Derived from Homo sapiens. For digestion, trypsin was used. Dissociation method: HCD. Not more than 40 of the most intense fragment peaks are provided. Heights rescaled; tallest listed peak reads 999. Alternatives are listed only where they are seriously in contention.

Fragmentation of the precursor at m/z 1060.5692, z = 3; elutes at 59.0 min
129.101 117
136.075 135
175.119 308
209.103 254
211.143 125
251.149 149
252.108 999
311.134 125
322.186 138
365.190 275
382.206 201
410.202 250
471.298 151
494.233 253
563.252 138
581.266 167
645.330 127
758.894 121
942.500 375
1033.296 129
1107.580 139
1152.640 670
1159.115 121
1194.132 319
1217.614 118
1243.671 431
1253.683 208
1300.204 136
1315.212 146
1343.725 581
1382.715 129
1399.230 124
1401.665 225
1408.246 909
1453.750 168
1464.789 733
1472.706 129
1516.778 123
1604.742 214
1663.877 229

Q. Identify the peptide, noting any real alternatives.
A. [Carbamyl]-AHLESLVASRPSPQPLAETPIPSLPEFPR
Posterior probability: 99%

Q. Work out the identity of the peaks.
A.
175.119,y1
645.330,y5
942.500,y8
1152.640,y10
1253.683,y11
1382.715,y12
1453.750,y13
1663.877,y15
1194.132,y22^2
1243.671,y23^2
1300.204,y24^2
1343.725,y25^2
1408.246,y26^2
1464.789,y27^2
252.108,b2
365.190,b3
494.233,b4
581.266,b5
1107.580,b10
1516.778,b14
758.894,b14^2
1399.230,y26-H2O^2
563.252,b5-H2O
1159.115,b22-H2O^2
211.143,internal PL
251.149,internal HL
410.202,internal PSPQ

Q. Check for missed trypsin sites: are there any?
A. No.

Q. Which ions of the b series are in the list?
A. b2, b3, b4, b5, b10 and b14.

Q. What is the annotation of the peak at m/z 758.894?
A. m/z 758.894 is due to b14^2, that is, the first 14 residues (AHLESLVASRPSPQ), charge 2+.

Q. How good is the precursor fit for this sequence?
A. A theoretical m/z of 1060.5664 puts the error at +2.6 ppm.